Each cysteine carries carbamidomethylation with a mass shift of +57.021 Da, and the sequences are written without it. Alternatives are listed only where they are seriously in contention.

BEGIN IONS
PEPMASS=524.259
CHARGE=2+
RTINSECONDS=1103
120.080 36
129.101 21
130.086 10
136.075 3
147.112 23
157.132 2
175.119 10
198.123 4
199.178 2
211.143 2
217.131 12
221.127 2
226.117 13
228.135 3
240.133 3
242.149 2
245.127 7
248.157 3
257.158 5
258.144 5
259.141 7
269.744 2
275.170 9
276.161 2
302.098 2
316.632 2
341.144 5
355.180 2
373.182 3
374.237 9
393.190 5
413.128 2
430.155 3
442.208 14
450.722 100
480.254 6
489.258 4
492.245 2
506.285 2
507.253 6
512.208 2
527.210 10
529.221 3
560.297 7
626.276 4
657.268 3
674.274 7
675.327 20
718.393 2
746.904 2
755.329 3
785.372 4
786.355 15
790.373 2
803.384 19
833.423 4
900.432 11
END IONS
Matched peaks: 147.112 (y1 +K) | 275.170 (y2 +Q) | 374.237 (y3 +V) | 489.258 (y4 +D) | 560.297 (y5 +A) | 675.327 (y6 +D) | 803.384 (y7 +Q) | 900.432 (y8 +P) | 450.722 (y8^2) | 245.127 (b2 +FP) | 373.182 (b3 +Q) | 674.274 (b6 +DAD) | 129.101 (y1-18) | 130.086 (y1-17) | 257.158 (y2-18) | 258.144 (y2-17) | 785.372 (y7-18) | 786.355 (y7-17) | 393.190 (y7-18^2) | 442.208 (y8-17^2) | 755.329 (b7-18) | 217.131 (a2) | 198.123 (internal PQ-28) | 226.117 (internal PQ) | 228.135 (internal VQ) | 302.098 (internal DAD) | 341.144 (internal PQD) | 430.155 (internal QDAD) | 626.276 (internal PQDADV) | 120.080 (imm(F))
Putative peptide: FPQDADVQK
P(correct): 0.99
Other contenders: -
PTMs: none; Chemical formula: C46H70N12O16; Calculated mass: 1046.5033 Da; Matched intensity: 81%; Backbone bonds with an ion: 8 of 8; Protein's organism: Caenorhabditis elegans; Observed mass: 1046.503 Da; Order not fixed by the main ion series: none

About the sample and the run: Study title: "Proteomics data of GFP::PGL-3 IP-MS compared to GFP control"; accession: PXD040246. Sampled organism(s): Caenorhabditis elegans. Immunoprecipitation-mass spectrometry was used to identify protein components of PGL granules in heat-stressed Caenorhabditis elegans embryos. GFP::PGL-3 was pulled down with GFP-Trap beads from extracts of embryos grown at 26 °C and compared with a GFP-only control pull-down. Sample details: material: embryos; treatment: heat stress (26 °C); extract: GFP-Trap immunoprecipitation. Proteolysis: trypsin. The instrument in this experiment was Orbitrap Exploris 480; ions were fragmented by HCD.